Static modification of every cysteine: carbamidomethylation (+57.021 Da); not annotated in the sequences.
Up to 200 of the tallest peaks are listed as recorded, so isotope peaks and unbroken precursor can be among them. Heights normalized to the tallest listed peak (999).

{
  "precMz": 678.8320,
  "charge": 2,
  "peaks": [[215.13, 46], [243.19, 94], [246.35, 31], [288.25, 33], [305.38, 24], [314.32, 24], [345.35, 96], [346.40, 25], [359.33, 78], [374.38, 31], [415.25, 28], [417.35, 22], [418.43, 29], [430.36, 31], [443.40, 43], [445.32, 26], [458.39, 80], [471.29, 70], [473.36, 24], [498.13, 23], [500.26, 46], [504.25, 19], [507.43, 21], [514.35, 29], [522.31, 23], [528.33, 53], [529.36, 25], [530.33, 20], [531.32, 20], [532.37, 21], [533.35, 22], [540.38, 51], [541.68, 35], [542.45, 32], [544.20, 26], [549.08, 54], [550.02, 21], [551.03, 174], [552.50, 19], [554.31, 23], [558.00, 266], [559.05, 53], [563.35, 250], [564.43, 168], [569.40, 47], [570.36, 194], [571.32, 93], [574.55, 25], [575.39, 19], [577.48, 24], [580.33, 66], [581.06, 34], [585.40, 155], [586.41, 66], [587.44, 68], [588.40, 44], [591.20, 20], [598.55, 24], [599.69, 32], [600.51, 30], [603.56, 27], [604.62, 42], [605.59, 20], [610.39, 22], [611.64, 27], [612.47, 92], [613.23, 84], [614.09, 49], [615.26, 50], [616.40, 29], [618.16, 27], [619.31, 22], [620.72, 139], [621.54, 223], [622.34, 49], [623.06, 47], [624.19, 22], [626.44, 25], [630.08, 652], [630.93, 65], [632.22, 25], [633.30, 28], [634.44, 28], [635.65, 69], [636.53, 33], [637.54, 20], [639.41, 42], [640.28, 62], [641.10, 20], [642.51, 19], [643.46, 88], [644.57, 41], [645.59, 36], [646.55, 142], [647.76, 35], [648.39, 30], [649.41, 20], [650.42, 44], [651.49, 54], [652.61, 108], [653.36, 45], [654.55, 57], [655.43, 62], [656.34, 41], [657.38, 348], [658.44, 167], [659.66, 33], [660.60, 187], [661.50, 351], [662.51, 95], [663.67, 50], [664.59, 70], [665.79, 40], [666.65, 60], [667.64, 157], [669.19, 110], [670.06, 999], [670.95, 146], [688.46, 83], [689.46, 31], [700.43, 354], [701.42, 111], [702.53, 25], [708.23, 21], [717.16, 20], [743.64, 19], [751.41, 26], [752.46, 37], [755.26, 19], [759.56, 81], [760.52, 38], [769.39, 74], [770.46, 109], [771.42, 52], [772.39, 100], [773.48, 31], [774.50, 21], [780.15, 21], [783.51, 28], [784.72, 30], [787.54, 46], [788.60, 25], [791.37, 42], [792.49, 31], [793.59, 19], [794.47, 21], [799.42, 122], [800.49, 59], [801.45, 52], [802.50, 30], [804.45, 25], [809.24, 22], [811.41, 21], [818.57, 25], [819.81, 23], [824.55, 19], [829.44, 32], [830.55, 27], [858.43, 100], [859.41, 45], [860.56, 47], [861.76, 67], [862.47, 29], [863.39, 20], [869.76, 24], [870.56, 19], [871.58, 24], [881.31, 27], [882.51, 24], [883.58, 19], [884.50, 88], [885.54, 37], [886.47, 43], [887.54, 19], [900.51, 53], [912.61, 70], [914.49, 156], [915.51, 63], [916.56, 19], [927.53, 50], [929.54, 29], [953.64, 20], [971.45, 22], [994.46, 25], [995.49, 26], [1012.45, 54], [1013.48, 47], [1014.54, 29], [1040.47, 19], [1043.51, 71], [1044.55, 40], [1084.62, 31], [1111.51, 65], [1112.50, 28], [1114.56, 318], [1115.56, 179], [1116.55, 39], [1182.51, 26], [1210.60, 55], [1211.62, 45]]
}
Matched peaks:
471.29 y5
528.33 y6 +G
585.40 y7 +G
700.43 y8 +D
799.42 y9 +V
914.49 y10 +D
1043.51 y11 +E
1114.56 y12 +A
558.00 y12^2
243.19 b2 +IE
657.38 b6
772.39 b7 +D
829.44 b8 +G
886.47 b9 +G
1040.47 b11 +PG
1111.51 b12 +A
1210.60 b13 +V
811.41 b8-18
215.13 a2
415.25 a4
858.43 a9
670.06 parent-18^2
529.36 y6+i
586.41 y7+i
658.44 b6+i
701.42 y8+i
773.48 b7+i
800.49 y9+i
887.54 b9+i
915.51 y10+i
1044.55 y11+i
1112.50 b12+i
1115.56 y12+i
1211.62 b13+i
ID: IEAEDVDGGPGAVK [0.90]
Modified residues: none | Chemical formula: C57H93N15O23 | Error: -5.5 ppm | Intensity explained: 33% | Bonds covered: 11 of 13 | Source protein: Neural-cadherin (CGI_10008293, K1QYV9) | Protein positions: 396-409 | Observed mass: 1355.649 Da

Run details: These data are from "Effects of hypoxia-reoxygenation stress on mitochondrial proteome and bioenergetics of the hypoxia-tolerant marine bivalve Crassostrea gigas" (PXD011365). Species of origin: Magallana gigas. Sample conditions: material: gill mitochondria; extract: phosphoprotein-enriched mitochondrial proteins. Protein digestion was performed with trypsin. Fragment tolerance: 0.5 m/z.